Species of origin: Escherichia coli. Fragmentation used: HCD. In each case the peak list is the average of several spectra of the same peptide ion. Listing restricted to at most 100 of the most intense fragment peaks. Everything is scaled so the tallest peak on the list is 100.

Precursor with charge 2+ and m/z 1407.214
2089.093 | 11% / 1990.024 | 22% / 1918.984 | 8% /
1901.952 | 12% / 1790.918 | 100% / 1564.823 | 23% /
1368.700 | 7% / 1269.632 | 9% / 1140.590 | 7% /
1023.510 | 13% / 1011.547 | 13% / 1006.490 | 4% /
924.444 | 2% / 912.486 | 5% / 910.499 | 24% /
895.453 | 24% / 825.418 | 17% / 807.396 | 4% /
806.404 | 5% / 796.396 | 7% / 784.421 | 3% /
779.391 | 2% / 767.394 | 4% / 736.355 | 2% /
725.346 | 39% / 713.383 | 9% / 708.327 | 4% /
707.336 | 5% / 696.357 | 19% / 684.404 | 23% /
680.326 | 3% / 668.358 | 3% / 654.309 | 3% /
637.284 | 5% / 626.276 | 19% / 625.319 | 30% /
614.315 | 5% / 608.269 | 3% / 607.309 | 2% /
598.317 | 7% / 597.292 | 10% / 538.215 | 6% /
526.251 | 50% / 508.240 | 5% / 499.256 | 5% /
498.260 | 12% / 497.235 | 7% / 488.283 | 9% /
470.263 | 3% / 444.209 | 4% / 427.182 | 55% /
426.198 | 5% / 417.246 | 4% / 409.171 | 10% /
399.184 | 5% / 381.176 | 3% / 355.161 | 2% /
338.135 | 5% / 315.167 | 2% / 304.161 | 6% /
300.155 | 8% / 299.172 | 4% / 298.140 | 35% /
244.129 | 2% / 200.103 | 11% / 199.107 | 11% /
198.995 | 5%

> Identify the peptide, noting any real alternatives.
AQPEAEVVAQPEPVVEETPEPVAIER
Confidence: very high

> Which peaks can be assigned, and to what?
199.107: int TP | 200.103: b2 | 298.140: int PEA | 299.172: int VAQ | 300.155: int AEV | 304.161: y2 | 355.161: int QPE | 409.171: b4-NH3 | 417.246: y3 | 426.198: b4 | 427.182: int PEAE | 488.283: y4 | 497.235: b5 | 526.251: int PEAEV | 608.269: b6-H2O | 625.319: int PEAEVV | 626.276: b6 | 684.404: y6 | 707.336: b7-H2O | 708.327: b7-NH3 | 725.346: b7 | 806.404: b8-H2O | 807.396: b8-H2O M+1 | 895.453: b9 | 910.499: y8 | 1006.490: b10-NH3 | 1011.547: y9 | 1023.510: b10 | 1140.590: y10 | 1269.632: y11 | 1368.700: y12 | 1564.823: y14 | 1790.918: y16 | 1901.952: y17-NH3 | 1918.984: y17 | 1990.024: y18 | 2089.093: y19